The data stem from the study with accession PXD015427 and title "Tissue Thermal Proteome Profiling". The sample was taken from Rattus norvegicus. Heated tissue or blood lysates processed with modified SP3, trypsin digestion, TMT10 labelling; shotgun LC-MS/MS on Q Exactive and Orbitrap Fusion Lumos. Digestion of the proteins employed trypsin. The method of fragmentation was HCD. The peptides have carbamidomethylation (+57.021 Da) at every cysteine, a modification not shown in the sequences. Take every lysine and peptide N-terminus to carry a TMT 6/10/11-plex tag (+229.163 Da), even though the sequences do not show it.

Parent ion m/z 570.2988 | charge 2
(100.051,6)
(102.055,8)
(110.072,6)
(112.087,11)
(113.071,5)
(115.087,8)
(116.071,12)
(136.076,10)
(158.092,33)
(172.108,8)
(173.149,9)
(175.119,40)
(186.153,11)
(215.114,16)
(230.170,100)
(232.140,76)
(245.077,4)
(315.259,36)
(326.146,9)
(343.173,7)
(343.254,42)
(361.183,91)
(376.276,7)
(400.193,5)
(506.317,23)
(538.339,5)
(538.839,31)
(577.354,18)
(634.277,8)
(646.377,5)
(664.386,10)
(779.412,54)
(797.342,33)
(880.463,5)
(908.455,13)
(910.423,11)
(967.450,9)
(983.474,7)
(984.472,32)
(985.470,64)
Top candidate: IYASDEGR
ID confidence: 99%
Chemical formula: C46[13C]4H79N12[15N]O17 | Calculated mass: 1138.5821 Da | Error: +0.8 ppm | Matched intensity: 73% | Bonds covered: 7 of 7 | Measured neutral mass: 1138.583 Da | Stretches of unproven order: none
Ions assigned: 102.055 = imm E, 112.087 = imm R-NH3, 136.076 = imm Y, 158.092 = y1-NH3, 175.119 = y1, 215.114 = y2-NH3, 230.170 = cleaved tag, 232.140 = y2, 245.077 = internal-DE, 315.259 = a1, 343.173 = y3-H2O, 343.254 = b1, 361.183 = y3, 506.317 = b2, 577.354 = b3, 634.277 = y6, 646.377 = b4-H2O, 664.386 = b4, 779.412 = b5, 797.342 = y7, 880.463 = a6, 908.455 = b6